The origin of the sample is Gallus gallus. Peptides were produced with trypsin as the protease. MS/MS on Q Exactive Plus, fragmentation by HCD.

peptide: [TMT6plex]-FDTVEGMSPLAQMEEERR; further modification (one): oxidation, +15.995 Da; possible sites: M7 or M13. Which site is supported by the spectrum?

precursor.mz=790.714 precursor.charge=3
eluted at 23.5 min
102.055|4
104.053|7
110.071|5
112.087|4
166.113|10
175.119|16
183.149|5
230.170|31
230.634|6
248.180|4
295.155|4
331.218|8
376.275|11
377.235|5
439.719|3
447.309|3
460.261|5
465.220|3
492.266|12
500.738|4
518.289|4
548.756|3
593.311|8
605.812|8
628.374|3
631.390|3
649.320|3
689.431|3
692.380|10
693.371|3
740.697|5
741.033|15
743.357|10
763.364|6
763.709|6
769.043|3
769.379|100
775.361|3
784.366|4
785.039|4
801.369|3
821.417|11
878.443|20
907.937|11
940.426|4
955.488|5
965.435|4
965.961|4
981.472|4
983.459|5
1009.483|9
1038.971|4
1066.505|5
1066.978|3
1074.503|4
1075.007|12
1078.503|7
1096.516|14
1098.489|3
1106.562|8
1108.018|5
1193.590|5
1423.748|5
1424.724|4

Modified at M13: [TMT6plex]-FDTVEGMSPLAQM[Oxidation]EEERR. The signal assigned to b7 at 1009.483 and b8 at 1096.516 is compatible with M13 and not with M7.

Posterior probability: 0.99
Explained peaks: 102.055: E immonium, 104.053: M immonium, 112.087: R-NH3 immonium, 166.113: y2²⁺, 175.119: y1, 230.170: intact tag, 230.634: y3²⁺, 295.155: y4²⁺, 331.218: y2, 377.235: b1, 460.261: y3, 492.266: b2, 593.311: b3, 692.380: b4, 743.357: y13-CH4SO²⁺, 769.379: parent-CH4SO³⁺, 775.361: y13²⁺, 785.039: parent-NH3³⁺, 821.417: b5, 878.443: b6, 1009.483: b7, 1078.503: b8-H2O, 1096.516: b8